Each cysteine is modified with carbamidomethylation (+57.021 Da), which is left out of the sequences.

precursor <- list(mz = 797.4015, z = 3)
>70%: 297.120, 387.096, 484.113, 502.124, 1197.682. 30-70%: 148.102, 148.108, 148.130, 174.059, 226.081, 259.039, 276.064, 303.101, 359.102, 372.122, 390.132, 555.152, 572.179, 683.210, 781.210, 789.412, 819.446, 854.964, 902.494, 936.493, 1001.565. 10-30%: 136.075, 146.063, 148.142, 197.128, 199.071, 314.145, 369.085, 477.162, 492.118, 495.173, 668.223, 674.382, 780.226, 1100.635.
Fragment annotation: 674.38 is y7+, 789.41 is y8+ +D, 902.49 is y9+ +I, 1001.57 is y10+ +V, 1100.64 is y11+ +V, 1197.68 is y12+ +P, 174.06 is b1+ +[+42.0106]-M, 303.10 is b2+ +E, 390.13 is b3+ +S, 668.22 is b5+ +YD, 372.12 is b3-H2O+, 146.06 is a1+, 314.15 is internal-ANQ, 495.17 is internal-ESYD, 136.08 is imm(Y)
Interpretation: [+42.0106]-MESYDVIANQPVVIDNGSGVIK (confidence 0.90)
Modified residues: acetylation on the N-terminus | Theoretical neutral mass: 2389.1835 Da | Backbone bonds with an ion: 10 of 21 | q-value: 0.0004 | Protein match: Alpha-centractin (ACTR1A, P61163) | Taxon: Homo sapiens | Observed mass: 2389.183 Da | Order not fixed by the main ion series: Y4-D5, V6-Q10, N16-K22

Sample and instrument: Sample source (organism): Homo sapiens. Experimental condition: run type: fraction series; material: purified dynactin complex from brain; treatment: BS3 crosslinking; dose: 1.5 mM BS3; time: 2 hours crosslinking at 4 °C; extract: peptide size exclusion crosslink enrichment; fraction: SEC fraction 10. Enzyme used for proteolysis: trypsin. The mass spectrometer was Orbitrap Fusion Lumos.